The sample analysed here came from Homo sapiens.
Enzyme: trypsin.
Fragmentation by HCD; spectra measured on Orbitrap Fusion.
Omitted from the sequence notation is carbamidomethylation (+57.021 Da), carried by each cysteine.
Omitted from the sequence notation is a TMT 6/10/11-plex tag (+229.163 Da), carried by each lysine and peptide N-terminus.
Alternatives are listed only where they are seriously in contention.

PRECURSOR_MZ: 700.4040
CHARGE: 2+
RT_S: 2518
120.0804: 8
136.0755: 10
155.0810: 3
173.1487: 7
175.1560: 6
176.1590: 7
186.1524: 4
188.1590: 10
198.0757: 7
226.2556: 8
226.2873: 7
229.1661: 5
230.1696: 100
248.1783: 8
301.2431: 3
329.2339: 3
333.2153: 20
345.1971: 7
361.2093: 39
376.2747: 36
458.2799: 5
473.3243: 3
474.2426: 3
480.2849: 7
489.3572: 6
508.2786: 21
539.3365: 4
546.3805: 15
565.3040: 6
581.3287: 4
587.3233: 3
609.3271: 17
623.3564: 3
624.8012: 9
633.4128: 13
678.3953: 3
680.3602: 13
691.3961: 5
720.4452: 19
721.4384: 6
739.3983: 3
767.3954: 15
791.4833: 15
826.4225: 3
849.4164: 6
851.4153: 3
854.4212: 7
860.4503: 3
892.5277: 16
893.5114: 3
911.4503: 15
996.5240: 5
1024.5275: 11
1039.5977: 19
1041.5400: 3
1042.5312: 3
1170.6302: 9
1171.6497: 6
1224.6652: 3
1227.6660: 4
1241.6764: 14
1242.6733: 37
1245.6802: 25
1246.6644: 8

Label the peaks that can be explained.
376.2747	y1 +K
489.3572	y2 +I
546.3805	y3 +G
633.4128	y4 +S
720.4452	y5 +S
791.4833	y6 +A
892.5277	y7 +T
1039.5977	y8 +F
361.2093	b1 +M
508.2786	b2 +F
609.3271	b3 +T
680.3602	b4 +A
767.3954	b5 +S
854.4212	b6 +S
911.4503	b7 +G
1024.5275	b8 +I
333.2153	a1
480.2849	a2
581.3287	a3
739.3983	a5
691.3961	prec-H2O 2+
120.0804	F immonium
230.1696	intact tag

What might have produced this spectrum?
MFTASSGIK
Estimated confidence: 99%

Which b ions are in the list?
b1, b2, b3, b4, b5, b6, b7 and b8.

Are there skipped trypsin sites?
It has none.

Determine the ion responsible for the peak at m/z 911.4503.
mz=911.4503; ion=b7; description=the first 7 residues (MFTASSG), charge 1+